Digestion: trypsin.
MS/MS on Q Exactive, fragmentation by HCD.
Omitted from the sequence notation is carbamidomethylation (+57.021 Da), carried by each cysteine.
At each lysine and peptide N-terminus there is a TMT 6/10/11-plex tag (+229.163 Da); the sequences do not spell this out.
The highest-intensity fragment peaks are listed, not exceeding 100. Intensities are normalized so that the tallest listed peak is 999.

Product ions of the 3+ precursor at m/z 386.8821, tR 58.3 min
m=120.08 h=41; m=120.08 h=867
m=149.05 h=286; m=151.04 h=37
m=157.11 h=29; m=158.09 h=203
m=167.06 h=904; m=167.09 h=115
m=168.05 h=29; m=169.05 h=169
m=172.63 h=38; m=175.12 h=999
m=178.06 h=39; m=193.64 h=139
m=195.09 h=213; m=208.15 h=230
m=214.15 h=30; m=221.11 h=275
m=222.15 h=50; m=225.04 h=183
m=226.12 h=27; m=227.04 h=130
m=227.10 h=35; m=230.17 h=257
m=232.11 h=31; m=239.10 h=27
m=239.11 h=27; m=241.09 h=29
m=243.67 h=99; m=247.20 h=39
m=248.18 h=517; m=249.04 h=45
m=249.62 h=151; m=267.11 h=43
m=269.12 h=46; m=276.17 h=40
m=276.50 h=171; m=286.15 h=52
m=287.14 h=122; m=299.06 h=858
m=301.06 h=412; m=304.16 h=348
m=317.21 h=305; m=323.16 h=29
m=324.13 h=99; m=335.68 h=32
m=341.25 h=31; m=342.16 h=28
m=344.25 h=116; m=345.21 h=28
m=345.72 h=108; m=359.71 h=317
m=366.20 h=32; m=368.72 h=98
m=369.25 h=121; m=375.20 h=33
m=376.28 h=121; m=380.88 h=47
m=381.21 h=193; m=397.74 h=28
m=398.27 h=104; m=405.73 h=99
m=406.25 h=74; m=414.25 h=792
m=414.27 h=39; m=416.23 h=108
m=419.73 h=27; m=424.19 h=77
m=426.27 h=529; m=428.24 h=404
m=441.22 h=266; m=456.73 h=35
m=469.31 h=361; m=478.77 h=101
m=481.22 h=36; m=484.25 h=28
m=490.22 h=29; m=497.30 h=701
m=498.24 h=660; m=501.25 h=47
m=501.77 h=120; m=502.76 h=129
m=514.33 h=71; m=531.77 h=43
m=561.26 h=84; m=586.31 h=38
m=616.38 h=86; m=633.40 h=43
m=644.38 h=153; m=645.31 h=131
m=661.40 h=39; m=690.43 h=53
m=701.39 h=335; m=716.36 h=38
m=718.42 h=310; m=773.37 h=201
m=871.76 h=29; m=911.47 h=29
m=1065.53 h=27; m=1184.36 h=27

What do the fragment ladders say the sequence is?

Precursor m/z 386.8821, charge 3+, neutral mass 1157.624 Da.

y series, C-terminal end first, starting from the mass of water plus a proton (19.018):
y1 175.12: +156.10 = R
y2 304.16: +129.04 = E
y3 441.22: +137.06 = H
y4 498.24: +57.02 = G
y5 645.31: +147.07 = F
y ion 773.37: +128.06 = a mass that would fit Q, or A + G
Spacing between the final y ion and MH+: 385.26 = R with the terminal +229.16

Reading from the N-terminal end, the b series starts at a proton (1.007):
b ion 514.33: +513.32 = a mass that would fit Q + R, after taking off the terminal +229.16
b ion 661.40: +147.07 = F
b ion 718.42: +57.02 = G
(MH+ - H2O) less the final b ion: 422.20 = an unread stretch

That gives R[128.06 Da]FGHER; these steps do not settle the rest.

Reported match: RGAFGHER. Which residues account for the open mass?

128.06 = GA (calculated 128.059)
The whole peptide comes to 1157.626 Da, against 1157.624 measured.

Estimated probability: 99%
Fragment matches: 175.12 = y1 | 120.08 = immonium F | 497.30 = b3-NH3 | 498.24 = y4 | 426.27 = b2-NH3 | 428.24 = b6^2 | 304.16 = y2 | 701.39 = b5-NH3 | 359.71 = b5^2 | 718.42 = b5 | 221.11 = y3^2 | 441.22 = y3 | 230.17 = tag ion | 195.09 = int. GH | 158.09 = y1-NH3 | 773.37 = y7 | 381.21 = precursor-NH3^3 | 644.38 = b4-NH3 | 249.62 = y4^2 | 193.64 = b1^2 | 645.31 = y5 | 287.14 = y2-NH3 | 167.09 = int. GH-CO | 324.13 = int. GHE | 424.19 = y3-NH3 | 514.33 = b3 | 690.43 = a5 | 286.15 = y2-H2O | 222.15 = b2^2 | 380.88 = precursor-H2O^3 | 267.11 = int. HE | 633.40 = a4 | 661.40 = b4 | 481.22 = y4-NH3 | 323.16 = y5^2 | 157.11 = y1-H2O | 484.25 = b7-NH3^2 | 342.16 = int. FGH | 239.11 = int. HE-CO | 419.73 = b6-NH3^2